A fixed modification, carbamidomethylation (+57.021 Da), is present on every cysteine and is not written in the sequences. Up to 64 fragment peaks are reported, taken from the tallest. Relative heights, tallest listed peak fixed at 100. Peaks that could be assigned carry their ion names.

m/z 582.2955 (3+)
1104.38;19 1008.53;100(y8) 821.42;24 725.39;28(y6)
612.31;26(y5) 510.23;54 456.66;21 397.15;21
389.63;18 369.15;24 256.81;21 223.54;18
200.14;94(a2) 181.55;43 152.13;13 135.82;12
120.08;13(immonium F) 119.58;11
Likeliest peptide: NLDSGHLPWINFFGK
Certainty: 60%

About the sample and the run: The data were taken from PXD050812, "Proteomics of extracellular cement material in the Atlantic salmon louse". The sample originates from Lepeophtheirus salmonis. Sample details: material: cement (egg string material); time: adult female; extract: SDS-PAGE gel band at 100 kDa. Digestion protease: trypsin. MS instrument: Orbitrap Eclipse | fragmentation: HCD.